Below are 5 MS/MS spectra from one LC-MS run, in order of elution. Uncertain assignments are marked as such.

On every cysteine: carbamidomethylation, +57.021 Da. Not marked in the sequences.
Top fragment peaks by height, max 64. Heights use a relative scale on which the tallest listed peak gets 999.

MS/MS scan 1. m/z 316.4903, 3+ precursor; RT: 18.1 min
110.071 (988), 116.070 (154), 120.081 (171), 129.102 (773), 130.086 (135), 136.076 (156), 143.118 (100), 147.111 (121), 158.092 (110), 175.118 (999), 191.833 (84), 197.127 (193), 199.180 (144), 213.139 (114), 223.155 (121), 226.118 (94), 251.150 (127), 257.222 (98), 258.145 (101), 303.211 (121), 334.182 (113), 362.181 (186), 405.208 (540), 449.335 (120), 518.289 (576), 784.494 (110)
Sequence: none found
Precursor neutral mass: 946.449 Da

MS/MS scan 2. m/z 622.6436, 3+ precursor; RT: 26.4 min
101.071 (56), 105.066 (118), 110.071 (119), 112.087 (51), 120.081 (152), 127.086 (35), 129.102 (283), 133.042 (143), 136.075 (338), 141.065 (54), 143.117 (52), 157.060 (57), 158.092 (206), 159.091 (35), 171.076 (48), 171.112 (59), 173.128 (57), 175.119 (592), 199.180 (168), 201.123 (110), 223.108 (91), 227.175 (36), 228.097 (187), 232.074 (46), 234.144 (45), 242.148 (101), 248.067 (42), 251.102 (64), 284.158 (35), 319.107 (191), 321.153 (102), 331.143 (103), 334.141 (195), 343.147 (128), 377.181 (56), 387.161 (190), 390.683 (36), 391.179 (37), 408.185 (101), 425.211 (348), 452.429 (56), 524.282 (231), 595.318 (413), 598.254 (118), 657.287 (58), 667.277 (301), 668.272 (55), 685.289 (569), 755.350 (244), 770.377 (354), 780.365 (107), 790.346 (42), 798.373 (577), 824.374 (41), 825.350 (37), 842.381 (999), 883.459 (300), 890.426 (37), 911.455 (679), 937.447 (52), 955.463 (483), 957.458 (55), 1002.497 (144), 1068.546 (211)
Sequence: DRDPNSLLISCAVSYR - near certain, 99%
Modifications: only the fixed ones; Explained intensity: 83%; Precursor neutral mass: 1864.909 Da; Order taken from the database: D1-D3, P4-N5, S14-Y15
Explained peaks:
101.071 56 n/a
105.066 118 n/a
110.071 119 n/a
112.087 51 R-NH3 immonium
120.081 152 n/a
127.086 35 n/a
129.102 283 n/a
133.042 143 C(cam) immonium
136.075 338 Y immonium
141.065 54 n/a
143.117 52 int. AV-CO
157.060 57 n/a
158.092 206 y1-NH3+
159.091 35 n/a
171.076 48 n/a
171.112 59 int. AV
173.128 57 int. SL-CO
175.119 592 y1+
199.180 168 int. LL-CO
201.123 110 int. SL
223.108 91 int. SY-CO
227.175 36 int. LL
228.097 187 n/a
232.074 46 int. CA
234.144 45 n/a
242.148 101 n/a
248.067 42 int. SC
251.102 64 int. SY
284.158 35 n/a
319.107 191 int. SCA
321.153 102 y2-NH3+
331.143 103 int. CAV
334.141 195 b6-H2O++
343.147 128 b6++
377.181 56 n/a
387.161 190 b3+
390.683 36 b7-H2O++
391.179 37 b7-NH3++
408.185 101 y3-NH3+
425.211 348 y3+
452.429 56 n/a
524.282 231 y4+
595.318 413 y5+
598.254 118 b5+
657.287 58 n/a
667.277 301 b6-H2O+
668.272 55 n/a
685.289 569 b6+
755.350 244 y6+
770.377 354 a7+
780.365 107 b7-H2O+
790.346 42 n/a
798.373 577 b7+
824.374 41 y7-H2O+
825.350 37 y7-NH3+
842.381 999 y7+
883.459 300 a8+
890.426 37 n/a
911.455 679 b8+
937.447 52 y8-H2O+
955.463 483 y8+
957.458 55 n/a
1002.497 144 n/a
1068.546 211 y9+

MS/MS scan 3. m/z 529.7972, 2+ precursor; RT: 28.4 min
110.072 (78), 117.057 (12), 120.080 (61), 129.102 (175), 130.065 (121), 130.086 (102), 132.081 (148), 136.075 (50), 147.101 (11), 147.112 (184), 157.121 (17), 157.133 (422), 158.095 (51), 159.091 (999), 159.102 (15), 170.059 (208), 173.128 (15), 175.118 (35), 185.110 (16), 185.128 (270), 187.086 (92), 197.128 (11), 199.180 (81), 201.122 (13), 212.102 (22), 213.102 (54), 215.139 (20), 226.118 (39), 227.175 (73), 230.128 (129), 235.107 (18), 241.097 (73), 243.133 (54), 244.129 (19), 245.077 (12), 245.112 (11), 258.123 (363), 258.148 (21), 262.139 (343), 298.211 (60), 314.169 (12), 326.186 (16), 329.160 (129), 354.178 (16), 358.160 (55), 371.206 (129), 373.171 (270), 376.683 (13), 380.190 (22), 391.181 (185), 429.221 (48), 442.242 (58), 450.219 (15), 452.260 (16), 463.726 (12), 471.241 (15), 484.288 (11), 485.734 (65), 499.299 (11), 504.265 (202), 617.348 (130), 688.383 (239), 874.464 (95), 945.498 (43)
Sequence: LAWALIEDK - near certain, 99%
Modifications: none; Explained intensity: 78%; Precursor neutral mass: 1057.580 Da; Order taken from the database: none
Explained peaks:
110.072 78 n/a
117.057 12 n/a
120.080 61 n/a
129.102 175 y1-H2O+
130.065 121 n/a
130.086 102 y1-NH3+
132.081 148 n/a
136.075 50 n/a
147.101 11 n/a
147.112 184 y1+
157.121 17 n/a
157.133 422 a2+
158.095 51 n/a
159.091 999 W immonium
159.102 15 n/a
170.059 208 n/a
173.128 15 n/a
175.118 35 n/a
185.110 16 n/a
185.128 270 b2+
187.086 92 n/a
197.128 11 n/a
199.180 81 int. LI-CO
201.122 13 n/a
212.102 22 n/a
213.102 54 n/a
215.139 20 int. IE-CO
226.118 39 n/a
227.175 73 int. LI
230.128 129 int. AW-CO
235.107 18 n/a
241.097 73 n/a
243.133 54 int. IE
244.129 19 y2-H2O+
245.077 12 int. ED
245.112 11 y2-NH3+
258.123 363 int. AW
258.148 21 n/a
262.139 343 y2+
298.211 60 int. ALI
314.169 12 n/a
326.186 16 n/a
329.160 129 int. AWA
354.178 16 n/a
358.160 55 int. IED
371.206 129 b3+
373.171 270 y3-H2O+
376.683 13 n/a
380.190 22 n/a
391.181 185 y3+
429.221 48 y7-NH3++
442.242 58 b4+
450.219 15 n/a
452.260 16 n/a
463.726 12 n/a
471.241 15 int. LIED
484.288 11 int. WALI
485.734 65 n/a
499.299 11 n/a
504.265 202 y4+
617.348 130 y5+
688.383 239 y6+
874.464 95 y7+
945.498 43 y8+

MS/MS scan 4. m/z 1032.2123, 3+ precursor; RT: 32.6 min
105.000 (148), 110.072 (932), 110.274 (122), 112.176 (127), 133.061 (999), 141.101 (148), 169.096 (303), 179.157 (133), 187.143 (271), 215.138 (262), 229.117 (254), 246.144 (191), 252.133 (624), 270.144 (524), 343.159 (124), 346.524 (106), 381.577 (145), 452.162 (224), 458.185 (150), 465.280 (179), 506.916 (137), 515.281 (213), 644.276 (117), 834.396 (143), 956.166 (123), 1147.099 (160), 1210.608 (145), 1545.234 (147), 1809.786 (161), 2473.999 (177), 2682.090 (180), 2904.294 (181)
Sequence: unidentified
Precursor neutral mass: 3093.615 Da

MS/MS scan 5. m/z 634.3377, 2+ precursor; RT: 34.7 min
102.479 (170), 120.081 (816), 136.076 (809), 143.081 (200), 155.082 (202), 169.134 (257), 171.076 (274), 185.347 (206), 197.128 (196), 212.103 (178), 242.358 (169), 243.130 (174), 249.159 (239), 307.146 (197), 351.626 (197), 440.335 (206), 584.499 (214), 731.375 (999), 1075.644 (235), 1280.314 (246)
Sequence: unknown
Precursor neutral mass: 1266.661 Da

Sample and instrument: The sample comes from Homo sapiens. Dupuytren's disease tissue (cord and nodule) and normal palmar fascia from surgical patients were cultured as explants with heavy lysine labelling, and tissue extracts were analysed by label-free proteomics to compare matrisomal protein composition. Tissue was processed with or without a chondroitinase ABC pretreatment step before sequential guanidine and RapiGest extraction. Recorded for this sample: material: normal palmar fascia explant tissue; clinical group: normal (carpal tunnel surgery control). Digestion protease: trypsin. What were the spectra measured on? Q Exactive.